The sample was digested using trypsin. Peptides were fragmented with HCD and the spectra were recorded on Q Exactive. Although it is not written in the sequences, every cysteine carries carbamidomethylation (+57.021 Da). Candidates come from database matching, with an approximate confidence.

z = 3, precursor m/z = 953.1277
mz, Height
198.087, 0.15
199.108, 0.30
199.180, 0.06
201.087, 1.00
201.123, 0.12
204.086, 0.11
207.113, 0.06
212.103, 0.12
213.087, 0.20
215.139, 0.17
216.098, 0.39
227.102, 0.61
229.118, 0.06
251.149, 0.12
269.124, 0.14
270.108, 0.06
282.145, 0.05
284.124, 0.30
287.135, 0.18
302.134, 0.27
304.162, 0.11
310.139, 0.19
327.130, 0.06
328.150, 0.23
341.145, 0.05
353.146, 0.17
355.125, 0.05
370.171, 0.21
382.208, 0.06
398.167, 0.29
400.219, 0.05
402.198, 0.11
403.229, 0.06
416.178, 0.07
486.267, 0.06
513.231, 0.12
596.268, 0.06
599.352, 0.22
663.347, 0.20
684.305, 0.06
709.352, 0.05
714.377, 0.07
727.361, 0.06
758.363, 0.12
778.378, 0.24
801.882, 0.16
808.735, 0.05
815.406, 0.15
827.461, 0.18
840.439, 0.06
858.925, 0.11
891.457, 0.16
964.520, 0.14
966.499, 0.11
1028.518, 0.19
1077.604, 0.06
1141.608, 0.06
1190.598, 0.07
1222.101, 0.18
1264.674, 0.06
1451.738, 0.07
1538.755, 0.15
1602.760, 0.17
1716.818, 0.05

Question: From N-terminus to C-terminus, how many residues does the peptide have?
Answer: It has 26 residues.

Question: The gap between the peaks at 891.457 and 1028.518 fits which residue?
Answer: Subtraction gives 137.061, which matches the residue mass of histidine (H) (137.059).

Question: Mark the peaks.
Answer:
| m/z | ion |
|---|---|
| 304.162 | y2 +ER |
| 403.229 | y3 +V |
| 663.347 | y5 +IM(ox) |
| 778.378 | y6 +D |
| 891.457 | y7 +L |
| 1028.518 | y8 +H |
| 1141.608 | y9 +L |
| 758.363 | y13^2+ |
| 1602.760 | y14 +S |
| 801.882 | y14^2+ |
| 201.087 | b2 +AE |
| 302.134 | b3 +T |
| 416.178 | b4 +N |
| 513.231 | b5 +P |
| 287.135 | y2-NH3 |
| 486.267 | y4-CH4SO |
| 599.352 | y5-CH4SO |
| 714.377 | y6-CH4SO |
| 827.461 | y7-CH4SO |
| 964.520 | y8-CH4SO |
| 1077.604 | y9-CH4SO |
| 1451.738 | y13-CH4SO |
| 1538.755 | y14-CH4SO |
| 284.124 | b3-H2O |
| 398.167 | b4-H2O |
| 310.139 | internal-PET-H2O |
| 328.150 | internal-PET |
| 341.145 | internal-NPE |
| 400.219 | internal-GQTL |

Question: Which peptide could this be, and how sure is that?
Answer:
* AETNPETGQTLISGMGELHLDIM(ox)VER [high, 99%]

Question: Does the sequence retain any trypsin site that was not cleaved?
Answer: No missed cleavages.